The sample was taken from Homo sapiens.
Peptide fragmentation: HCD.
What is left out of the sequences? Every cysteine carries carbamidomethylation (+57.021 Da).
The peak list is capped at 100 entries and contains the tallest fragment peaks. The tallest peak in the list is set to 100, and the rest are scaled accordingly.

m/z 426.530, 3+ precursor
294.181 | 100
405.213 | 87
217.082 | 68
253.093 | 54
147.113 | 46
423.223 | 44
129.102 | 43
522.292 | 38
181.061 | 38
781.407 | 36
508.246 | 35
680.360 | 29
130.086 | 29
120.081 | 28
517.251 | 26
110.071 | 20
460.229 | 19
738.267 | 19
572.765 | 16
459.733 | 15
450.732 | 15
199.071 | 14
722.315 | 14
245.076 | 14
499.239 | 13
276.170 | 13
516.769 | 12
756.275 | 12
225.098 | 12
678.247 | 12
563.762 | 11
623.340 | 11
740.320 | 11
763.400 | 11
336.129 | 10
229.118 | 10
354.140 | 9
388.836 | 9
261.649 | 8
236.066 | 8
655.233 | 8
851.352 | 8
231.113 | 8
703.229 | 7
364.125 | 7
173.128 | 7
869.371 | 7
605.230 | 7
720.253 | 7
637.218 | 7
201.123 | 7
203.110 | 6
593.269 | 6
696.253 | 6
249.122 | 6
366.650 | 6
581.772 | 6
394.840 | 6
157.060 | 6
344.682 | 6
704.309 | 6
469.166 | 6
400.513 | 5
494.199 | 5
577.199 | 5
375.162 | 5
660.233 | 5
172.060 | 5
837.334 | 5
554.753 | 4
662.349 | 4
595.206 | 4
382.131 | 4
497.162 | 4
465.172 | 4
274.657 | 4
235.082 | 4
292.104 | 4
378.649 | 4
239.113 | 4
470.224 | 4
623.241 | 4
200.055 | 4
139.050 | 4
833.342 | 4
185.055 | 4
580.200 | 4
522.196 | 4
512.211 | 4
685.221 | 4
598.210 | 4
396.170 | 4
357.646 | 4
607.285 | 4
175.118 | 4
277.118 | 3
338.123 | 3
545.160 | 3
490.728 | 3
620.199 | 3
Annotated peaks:
147.113  y1+
294.181  y2+
423.223  y3+
522.292  y4+
261.649  y4++
623.340  y5+
680.360  y6+
781.407  y7+
459.733  y8++
517.251  y9++
581.772  y10++
245.076  b2+
497.162  b4+
598.210  b5+
655.233  b6+
756.275  b7+
129.102  y1-H2O+
130.086  y1-NH3+
276.170  y2-H2O+
405.213  y3-H2O+
203.110  y3-H2O++
662.349  y6-H2O+
763.400  y7-H2O+
450.732  y8-H2O++
508.246  y9-H2O++
572.765  y10-H2O++
580.200  b5-H2O+
637.218  b6-H2O+
738.267  b7-H2O+
837.334  b8-H2O+
217.082  a2+
469.166  a4+
173.128  internal TV-CO
201.123  internal TV
225.098  internal DH-CO
229.118  internal VE
239.113  internal HT
249.122  internal EF-CO
253.093  internal DH
277.118  internal EF
336.129  internal DHT-H2O
354.140  internal DHT
110.071  imm H
120.081  imm F
ID: DEDHTGTVEFK
Estimated probability: 90%
Alternative assignments: none
Elemental formula: C54H80N14O22 | Theoretical neutral mass: 1276.5572 Da | Matched intensity: 71% | Cleavages seen: 10 of 10 | From protein: Cornulin (CRNN, Q9UBG3) | Position in protein: 62-72 | Species: Homo sapiens | Neutral mass: 1276.568 Da